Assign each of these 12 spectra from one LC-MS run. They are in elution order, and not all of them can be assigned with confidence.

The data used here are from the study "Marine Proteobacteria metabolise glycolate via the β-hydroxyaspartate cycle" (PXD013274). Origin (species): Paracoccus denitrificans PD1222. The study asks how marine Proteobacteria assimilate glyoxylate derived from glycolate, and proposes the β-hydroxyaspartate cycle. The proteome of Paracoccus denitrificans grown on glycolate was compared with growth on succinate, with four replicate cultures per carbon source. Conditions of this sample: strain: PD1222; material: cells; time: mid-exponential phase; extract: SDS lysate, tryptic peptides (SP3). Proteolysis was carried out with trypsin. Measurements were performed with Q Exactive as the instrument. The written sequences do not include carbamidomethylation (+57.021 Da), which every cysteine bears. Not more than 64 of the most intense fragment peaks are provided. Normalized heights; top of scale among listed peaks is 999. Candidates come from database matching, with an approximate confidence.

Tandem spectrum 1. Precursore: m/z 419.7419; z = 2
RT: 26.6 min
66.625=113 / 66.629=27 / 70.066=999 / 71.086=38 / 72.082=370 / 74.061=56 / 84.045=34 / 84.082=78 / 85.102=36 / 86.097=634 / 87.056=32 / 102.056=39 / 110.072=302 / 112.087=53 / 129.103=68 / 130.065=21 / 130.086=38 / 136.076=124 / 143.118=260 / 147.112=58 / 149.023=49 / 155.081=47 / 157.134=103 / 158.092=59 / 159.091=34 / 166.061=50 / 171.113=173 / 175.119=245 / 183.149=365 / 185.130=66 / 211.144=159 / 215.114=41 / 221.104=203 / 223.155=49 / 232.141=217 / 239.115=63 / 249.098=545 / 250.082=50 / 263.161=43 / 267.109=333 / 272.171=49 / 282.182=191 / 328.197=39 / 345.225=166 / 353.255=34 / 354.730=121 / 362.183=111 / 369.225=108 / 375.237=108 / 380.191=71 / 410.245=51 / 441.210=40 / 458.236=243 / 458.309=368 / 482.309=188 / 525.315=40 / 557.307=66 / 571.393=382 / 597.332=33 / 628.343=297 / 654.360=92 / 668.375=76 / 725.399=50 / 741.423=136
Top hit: LAGDLPPR
Posterior probability: 75%
Other contenders: AVADLPPR (confidence 25%)
The fragments do not clearly separate these candidates.
Measured neutral mass: 837.469 Da
Matched peaks for the leading candidate:
y1 +R	175.119
y2 +P	272.171
y3 +P	369.225
y4 +L	482.309
y5 +D	597.332
y6 +G	654.360
y7 +A	725.399
b2 +LA	185.130
y1-NH3	158.092
a2	157.134
Imm-P	70.066
Imm-L/I	86.097
Imm-R-NH3	112.087
Probably mixed in: PLAVPEGR (2+), giving b2 211.144, y2 232.141, b3 282.182, y4 458.236, y5 557.307, y6 628.343, y7 741.423

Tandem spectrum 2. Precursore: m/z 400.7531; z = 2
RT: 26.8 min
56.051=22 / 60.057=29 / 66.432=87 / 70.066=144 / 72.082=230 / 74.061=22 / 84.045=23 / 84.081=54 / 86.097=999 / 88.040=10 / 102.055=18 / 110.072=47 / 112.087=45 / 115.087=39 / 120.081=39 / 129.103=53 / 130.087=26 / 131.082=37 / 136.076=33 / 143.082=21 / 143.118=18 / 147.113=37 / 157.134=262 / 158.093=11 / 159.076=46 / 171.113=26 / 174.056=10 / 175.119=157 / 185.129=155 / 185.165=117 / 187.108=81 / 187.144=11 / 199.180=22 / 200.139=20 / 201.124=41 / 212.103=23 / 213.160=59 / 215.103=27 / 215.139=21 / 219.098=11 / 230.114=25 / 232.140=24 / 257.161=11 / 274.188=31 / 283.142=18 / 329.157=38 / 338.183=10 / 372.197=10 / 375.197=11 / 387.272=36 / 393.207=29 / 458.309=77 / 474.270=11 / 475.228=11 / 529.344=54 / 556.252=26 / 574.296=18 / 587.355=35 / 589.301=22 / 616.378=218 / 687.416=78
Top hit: LASAAIVR
Posterior probability: 99%
PTMs: none
Molecular formula: C35H65N11O10
Calculated mass: 799.4916 Da
Source protein: Transcriptional regulator, TetR family (Pden_0164, A1AYD7)
Measured neutral mass: 799.492 Da
Stretches of unproven order: none
Matched peaks:
y1 +R	175.119
y2 +V	274.188
y3 +I	387.272
y4 +A	458.309
y5 +A	529.344
y6 +S	616.378
y7 +A	687.416
b2 +LA	185.129
y1-NH3	158.093
y2-NH3	257.161
a2	157.134
int. AA-CO	115.087
int. AS-CO	131.082
int. AA	143.082
int. AS	159.076
int. IV-CO	185.165
int. ASA-H2O	212.103
int. IV	213.160
int. ASA	230.114
Imm-V	72.082
Imm-L/I	86.097
Imm-R-NH3	112.087

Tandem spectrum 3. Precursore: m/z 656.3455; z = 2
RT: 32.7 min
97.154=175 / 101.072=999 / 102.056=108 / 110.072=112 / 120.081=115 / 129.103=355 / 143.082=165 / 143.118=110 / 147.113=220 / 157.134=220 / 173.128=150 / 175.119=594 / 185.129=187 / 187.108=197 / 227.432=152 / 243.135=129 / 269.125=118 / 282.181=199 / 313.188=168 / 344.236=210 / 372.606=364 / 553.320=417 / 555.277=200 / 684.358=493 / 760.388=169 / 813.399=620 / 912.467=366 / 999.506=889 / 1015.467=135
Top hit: LAQSVEMHLQR
Posterior probability: 99%
PTMs: none
Molecular formula: C55H94N18O17S
Calculated mass: 1310.6765 Da
Source protein: DNA-binding transcriptional regulator NtrC (Pden_4129, A1B9J9)
Measured neutral mass: 1310.676 Da
Stretches of unproven order: L1-A2, H8-Q10
Matched peaks:
y1 +R	175.119
y4 +HLQ	553.320
y5 +M	684.358
y6 +E	813.399
y7 +V	912.467
y8 +S	999.506
b2 +LA	185.129
b3 +Q	313.188
y9-H2O++	555.277
a2	157.134
int. SV	187.108
Imm-Q	101.072
Imm-E	102.056
Imm-H	110.072

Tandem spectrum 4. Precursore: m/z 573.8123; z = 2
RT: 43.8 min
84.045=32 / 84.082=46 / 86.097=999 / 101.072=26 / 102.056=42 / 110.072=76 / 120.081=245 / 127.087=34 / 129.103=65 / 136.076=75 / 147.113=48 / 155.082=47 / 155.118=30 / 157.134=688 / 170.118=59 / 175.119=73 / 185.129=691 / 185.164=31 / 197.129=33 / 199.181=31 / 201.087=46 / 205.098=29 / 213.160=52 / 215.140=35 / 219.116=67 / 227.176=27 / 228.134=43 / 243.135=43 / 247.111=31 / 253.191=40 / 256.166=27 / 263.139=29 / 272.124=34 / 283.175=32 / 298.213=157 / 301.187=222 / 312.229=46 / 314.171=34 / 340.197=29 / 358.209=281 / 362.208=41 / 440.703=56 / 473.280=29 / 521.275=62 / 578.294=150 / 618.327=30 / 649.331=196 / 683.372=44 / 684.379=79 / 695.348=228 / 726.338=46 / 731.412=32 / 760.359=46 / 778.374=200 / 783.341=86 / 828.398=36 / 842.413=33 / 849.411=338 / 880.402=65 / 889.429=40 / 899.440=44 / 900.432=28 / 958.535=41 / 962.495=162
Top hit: ALLAEAGYGPGK
Posterior probability: 90%
PTMs: none
Molecular formula: C52H83N13O16
Calculated mass: 1145.6081 Da
Measured neutral mass: 1145.610 Da
Stretches of unproven order: A1-L2, P10-G11
Matched peaks:
y1 +K	147.113
y3 +PG	301.187
y4 +G	358.209
y5 +Y	521.275
y6 +G	578.294
y7 +A	649.331
y8 +E	778.374
y9 +A	849.411
y10 +L	962.495
b2 +AL	185.129
b3 +L	298.213
y1-H2O	129.103
y3-H2O	283.175
y4-H2O	340.197
y8-H2O	760.359
a2	157.134
int. GP-CO	127.087
int. GP	155.082
int. LL-CO	199.181
int. AE	201.087
int. LL	227.176
int. AEA	272.124
int. LAE	314.171
Imm-E-H2O	84.045
Imm-K-NH3	84.082
Imm-L/I	86.097
Imm-E	102.056
Imm-Y	136.076

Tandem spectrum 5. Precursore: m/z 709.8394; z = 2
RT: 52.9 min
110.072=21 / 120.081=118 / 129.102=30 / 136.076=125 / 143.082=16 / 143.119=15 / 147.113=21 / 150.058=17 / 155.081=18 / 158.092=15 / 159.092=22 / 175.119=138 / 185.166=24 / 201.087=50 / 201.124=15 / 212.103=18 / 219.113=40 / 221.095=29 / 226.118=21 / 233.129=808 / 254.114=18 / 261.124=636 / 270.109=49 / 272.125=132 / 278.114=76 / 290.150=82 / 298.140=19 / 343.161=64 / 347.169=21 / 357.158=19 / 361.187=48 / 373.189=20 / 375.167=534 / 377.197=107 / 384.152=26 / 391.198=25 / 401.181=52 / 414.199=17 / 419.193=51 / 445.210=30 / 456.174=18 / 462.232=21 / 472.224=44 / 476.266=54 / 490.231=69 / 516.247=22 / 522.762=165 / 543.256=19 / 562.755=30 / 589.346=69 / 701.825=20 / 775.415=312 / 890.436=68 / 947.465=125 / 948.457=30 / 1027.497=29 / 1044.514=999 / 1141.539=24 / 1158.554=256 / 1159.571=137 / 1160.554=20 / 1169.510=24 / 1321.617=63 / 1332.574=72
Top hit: PYNPGDGELVAMR
Posterior probability: 90%
PTMs: none
Molecular formula: C61H95N17O20S
Calculated mass: 1417.6660 Da
Measured neutral mass: 1417.664 Da
Stretches of unproven order: G7-E8, A11-M12
Matched peaks:
y1 +R	175.119
y3 +AM	377.197
y4 +V	476.266
y5 +L	589.346
y7 +GE	775.415
y8 +D	890.436
y9 +G	947.465
y10 +P	1044.514
y10++	522.762
y11 +N	1158.554
y12 +Y	1321.617
b2 +PY	261.124
b3 +N	375.167
b4 +P	472.224
y1-NH3	158.092
y10-NH3	1027.497
y11-NH3	1141.539
b3-H2O	357.158
a2	233.129
a3	347.169
int. PG	155.081
int. NP	212.103
int. PGD	270.109
int. YN	278.114
int. NPGD	384.152
int. PGDGE	456.174
Imm-Y	136.076

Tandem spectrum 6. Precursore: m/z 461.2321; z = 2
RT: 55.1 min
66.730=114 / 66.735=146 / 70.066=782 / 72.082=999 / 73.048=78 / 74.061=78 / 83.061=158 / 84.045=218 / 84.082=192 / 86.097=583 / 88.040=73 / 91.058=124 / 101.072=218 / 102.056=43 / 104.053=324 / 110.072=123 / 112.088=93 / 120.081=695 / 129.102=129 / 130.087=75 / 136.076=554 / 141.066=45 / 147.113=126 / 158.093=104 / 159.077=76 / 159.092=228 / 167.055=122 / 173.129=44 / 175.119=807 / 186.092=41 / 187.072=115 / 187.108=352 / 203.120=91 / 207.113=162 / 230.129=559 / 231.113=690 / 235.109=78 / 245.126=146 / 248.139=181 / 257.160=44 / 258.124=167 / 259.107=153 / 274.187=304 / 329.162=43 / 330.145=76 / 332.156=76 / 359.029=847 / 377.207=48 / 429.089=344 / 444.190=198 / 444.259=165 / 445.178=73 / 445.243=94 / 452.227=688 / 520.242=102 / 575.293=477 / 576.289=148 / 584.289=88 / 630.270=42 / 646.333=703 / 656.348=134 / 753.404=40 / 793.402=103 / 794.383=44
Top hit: QFADWVR
Posterior probability: 95%
PTMs: none
Molecular formula: C43H60N12O11
Calculated mass: 920.4505 Da
Source protein: YdhG-like domain-containing protein (Pden_2528, A1B521)
Measured neutral mass: 920.450 Da
Stretches of unproven order: D4-W5
Matched peaks:
y1 +R	175.119
y2 +V	274.187
y4 +DW	575.293
y5 +A	646.333
y6 +F	793.402
y1-NH3	158.093
y2-NH3	257.160
b2-H2O	258.124
b2-NH3	259.107
b3-H2O	329.162
b3-NH3	330.145
b4-H2O	444.190
b4-NH3	445.178
b5-H2O	630.270
a1	101.072
a2	248.139
prec-H2O++	452.227
int. AD-CO	159.077
int. AD	187.072
Imm-V	72.082
Imm-Q-NH3	84.045
Imm-D	88.040
Imm-R-NH3	112.088
Imm-F	120.081
Imm-W	159.092

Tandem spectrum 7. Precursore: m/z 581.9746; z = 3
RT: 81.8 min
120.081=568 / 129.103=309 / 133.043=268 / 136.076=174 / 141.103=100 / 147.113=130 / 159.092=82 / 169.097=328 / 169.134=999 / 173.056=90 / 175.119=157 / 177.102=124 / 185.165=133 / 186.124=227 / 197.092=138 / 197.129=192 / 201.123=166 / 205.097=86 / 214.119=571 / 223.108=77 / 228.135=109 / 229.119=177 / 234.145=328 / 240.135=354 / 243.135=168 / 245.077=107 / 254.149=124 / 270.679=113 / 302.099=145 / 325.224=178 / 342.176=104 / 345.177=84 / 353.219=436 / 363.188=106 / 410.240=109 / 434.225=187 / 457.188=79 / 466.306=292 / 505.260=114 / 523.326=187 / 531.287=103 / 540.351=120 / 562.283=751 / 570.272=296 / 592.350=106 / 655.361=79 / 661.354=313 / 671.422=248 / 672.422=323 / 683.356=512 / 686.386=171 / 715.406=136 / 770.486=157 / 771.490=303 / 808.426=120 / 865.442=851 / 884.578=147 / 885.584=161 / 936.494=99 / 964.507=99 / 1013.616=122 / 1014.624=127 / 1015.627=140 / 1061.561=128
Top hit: PAAIIGCPVGFVGAAESK
Posterior probability: 90%
PTMs: only the fixed ones
Molecular formula: C78H126N20O23S
Calculated mass: 1742.9025 Da
Measured neutral mass: 1742.902 Da
Stretches of unproven order: P1-A2
Matched peaks:
y1 +K	147.113
y2 +S	234.145
y3 +E	363.188
y4 +A	434.225
y5 +A	505.260
y6 +G	562.283
y7 +V	661.354
y8 +F	808.426
y9 +G	865.442
y10 +V	964.507
y11 +P	1061.561
y11++	531.287
b2 +PA	169.097
b3 +A	240.135
b4 +I	353.219
b5 +I	466.306
b6 +G	523.326
b7 +C	683.356
b10 +PVG	936.494
y1-H2O	129.103
y3-H2O	345.177
a2	141.103
a4	325.224
a7	655.361
int. PV-CO	169.134
int. GF-CO	177.102
int. PV	197.129
int. GF	205.097
int. VGA	228.135
int. PVG	254.149
Imm-F	120.081
Imm-C(cam)	133.043

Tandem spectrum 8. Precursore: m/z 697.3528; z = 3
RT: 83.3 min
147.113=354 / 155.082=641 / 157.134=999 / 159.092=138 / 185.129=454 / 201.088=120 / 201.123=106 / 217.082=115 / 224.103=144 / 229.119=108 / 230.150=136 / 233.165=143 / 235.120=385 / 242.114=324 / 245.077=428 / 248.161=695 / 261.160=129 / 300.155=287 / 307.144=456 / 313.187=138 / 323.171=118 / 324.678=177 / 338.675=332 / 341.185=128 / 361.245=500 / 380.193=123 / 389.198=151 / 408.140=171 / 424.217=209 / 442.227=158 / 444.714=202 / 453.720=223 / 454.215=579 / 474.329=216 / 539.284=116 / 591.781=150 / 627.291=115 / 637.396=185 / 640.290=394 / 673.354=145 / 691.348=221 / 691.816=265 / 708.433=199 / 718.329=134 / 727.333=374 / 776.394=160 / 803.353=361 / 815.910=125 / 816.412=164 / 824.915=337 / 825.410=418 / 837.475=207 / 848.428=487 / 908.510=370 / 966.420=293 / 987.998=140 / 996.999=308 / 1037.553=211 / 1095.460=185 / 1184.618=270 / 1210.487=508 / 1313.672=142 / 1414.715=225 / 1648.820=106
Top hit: PGSVTPHTEFEAEAYILTK
Posterior probability: 90%
PTMs: none
Molecular formula: C95H144N22O31
Calculated mass: 2089.0368 Da
Measured neutral mass: 2089.037 Da
Stretches of unproven order: none
Matched peaks:
y1 +K	147.113
y2 +T	248.161
y3 +L	361.245
y4 +I	474.329
y5 +Y	637.396
y6 +A	708.433
y7 +E	837.475
y8 +A	908.510
y9 +E	1037.553
y10 +F	1184.618
y11 +E	1313.672
y12 +T	1414.715
y13++ +H	776.394
y14 +P	1648.820
y14++	824.915
y18++	996.999
b2 +PG	155.082
b3 +S	242.114
b4 +V	341.185
b5 +T	442.227
b6 +P	539.284
b7++ +H	338.675
b8++ +T	389.198
b9++ +E	453.720
b11++ +FE	591.781
b12++ +A	627.291
b13++ +E	691.816
b14++ +A	727.333
y2-H2O	230.150
y14-H2O++	815.910
y18-H2O++	987.998
b3-H2O	224.103
b4-H2O	323.171
b5-H2O	424.217
b8-H2O++	380.193
b9-H2O++	444.714
b14-H2O++	718.329
a4	313.187
prec-H2O+++	691.348
int. EA	201.088
int. VT	201.123
int. PH	235.120
y14-H2O++ M+1	816.412
y14++ M+1	825.410
Probably mixed in: ALDEYYWFCK (2+), giving b2 185.129, b3 300.155, y2 307.144, y3 454.215, y4 640.290, y5 803.353, y6 966.420, y7 1095.460, y8 1210.487

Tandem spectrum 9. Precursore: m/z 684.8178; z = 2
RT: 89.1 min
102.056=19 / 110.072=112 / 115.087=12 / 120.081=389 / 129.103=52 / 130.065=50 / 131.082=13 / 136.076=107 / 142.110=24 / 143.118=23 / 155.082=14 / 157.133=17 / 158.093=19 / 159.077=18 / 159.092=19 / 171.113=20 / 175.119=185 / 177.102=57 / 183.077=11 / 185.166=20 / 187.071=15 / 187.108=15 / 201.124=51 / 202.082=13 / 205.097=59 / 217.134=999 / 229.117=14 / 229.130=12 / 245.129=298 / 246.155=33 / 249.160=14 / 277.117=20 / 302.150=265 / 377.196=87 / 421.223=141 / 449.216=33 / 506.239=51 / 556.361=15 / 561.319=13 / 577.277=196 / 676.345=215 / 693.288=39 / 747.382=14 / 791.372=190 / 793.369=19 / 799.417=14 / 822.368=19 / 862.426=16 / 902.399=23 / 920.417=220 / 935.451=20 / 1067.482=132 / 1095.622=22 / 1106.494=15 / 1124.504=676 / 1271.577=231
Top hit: PFGFEDVAEMAR
Posterior probability: 90%
PTMs: none
Molecular formula: C61H89N15O19S
Calculated mass: 1367.6180 Da
Measured neutral mass: 1367.621 Da
Stretches of unproven order: none
Matched peaks:
y1 +R	175.119
y2 +A	246.155
y3 +M	377.196
y4 +E	506.239
y5 +A	577.277
y6 +V	676.345
y7 +D	791.372
y8 +E	920.417
y9 +F	1067.482
y10 +G	1124.504
y11 +F	1271.577
b2 +PF	245.129
b3 +G	302.150
b4 +F	449.216
b6 +ED	693.288
y1-NH3	158.093
y2-NH3	229.130
y8-H2O	902.399
y10-H2O	1106.494
a2	217.134
a4	421.223
int. VA-CO	143.118
int. VA	171.113
int. FG-CO	177.102
int. FG	205.097
int. FE	277.117
Imm-E	102.056
Imm-F	120.081

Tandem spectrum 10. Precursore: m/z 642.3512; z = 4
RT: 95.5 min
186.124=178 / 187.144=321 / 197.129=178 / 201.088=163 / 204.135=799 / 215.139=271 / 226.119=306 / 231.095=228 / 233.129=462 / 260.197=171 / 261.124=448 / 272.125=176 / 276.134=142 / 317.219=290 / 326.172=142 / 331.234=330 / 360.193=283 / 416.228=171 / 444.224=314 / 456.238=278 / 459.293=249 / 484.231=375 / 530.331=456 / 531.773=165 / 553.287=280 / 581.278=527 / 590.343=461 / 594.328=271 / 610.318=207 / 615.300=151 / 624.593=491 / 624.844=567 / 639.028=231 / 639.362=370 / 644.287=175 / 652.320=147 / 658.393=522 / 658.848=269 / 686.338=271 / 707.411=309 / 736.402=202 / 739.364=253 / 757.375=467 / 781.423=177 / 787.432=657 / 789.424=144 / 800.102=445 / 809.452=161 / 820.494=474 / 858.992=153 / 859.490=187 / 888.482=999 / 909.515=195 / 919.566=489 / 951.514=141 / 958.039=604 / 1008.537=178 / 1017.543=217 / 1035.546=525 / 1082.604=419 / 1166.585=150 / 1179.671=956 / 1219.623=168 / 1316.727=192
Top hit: APGAFAHPTVTTVHPYVLLNYLGK
Posterior probability: 90%
PTMs: none
Molecular formula: C122H184N30O31
Calculated mass: 2565.3744 Da
Measured neutral mass: 2565.376 Da
Stretches of unproven order: A4-F5, A6-H7, T11-V13, P15-Y16, N20-Y21, G23-K24
Matched peaks:
y2 +GK	204.135
y3 +L	317.219
y5 +NY	594.328
y6 +L	707.411
y7 +L	820.494
y8 +V	919.566
y10 +PY	1179.671
y10++	590.343
y11 +H	1316.727
y14++ +TTV	809.452
y15++ +V	858.992
y16++ +T	909.515
y17++ +P	958.039
y17+++	639.028
y22+++	800.102
y23++++ +P	624.593
b3 +APG	226.119
b5 +AF	444.224
b7 +AH	652.320
y2-H2O	186.124
b20-NH3++	1035.546
a5	416.228
int. GAF	276.134
int. PYV	360.193
y23++++ M+1	624.844
y17+++ M+1	639.362
y15++ M+1	859.490

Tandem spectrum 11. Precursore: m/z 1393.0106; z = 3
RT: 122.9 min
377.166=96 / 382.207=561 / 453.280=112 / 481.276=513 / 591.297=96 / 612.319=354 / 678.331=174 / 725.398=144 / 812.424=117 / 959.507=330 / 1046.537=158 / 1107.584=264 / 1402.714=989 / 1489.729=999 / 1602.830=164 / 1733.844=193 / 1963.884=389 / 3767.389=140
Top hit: RVATHTAAAFGAAAEVTYDRGYPVTMNHPEATGFAAEVAR
Posterior probability: 60%
Other contenders: GVMGGMCSGETIASLEQVGVPQGVVMISPSATSPALSTIDDK (confidence 15%); another sequence or form (confidence 25%)
The fragments do not clearly separate these candidates.
Measured neutral mass: 4176.010 Da
Matched peaks for the leading candidate:
y7++	382.207
y13++	678.331

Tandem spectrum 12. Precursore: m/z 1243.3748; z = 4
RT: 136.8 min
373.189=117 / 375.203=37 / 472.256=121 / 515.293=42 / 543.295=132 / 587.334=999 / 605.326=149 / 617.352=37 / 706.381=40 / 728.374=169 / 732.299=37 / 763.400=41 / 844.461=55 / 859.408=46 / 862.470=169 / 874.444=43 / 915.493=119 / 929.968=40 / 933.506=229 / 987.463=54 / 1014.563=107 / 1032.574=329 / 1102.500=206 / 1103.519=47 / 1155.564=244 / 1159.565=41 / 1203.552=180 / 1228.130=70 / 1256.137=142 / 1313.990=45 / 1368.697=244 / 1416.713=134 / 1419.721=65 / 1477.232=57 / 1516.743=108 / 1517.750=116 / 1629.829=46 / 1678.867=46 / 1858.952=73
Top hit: unknown
Measured neutral mass: 4969.470 Da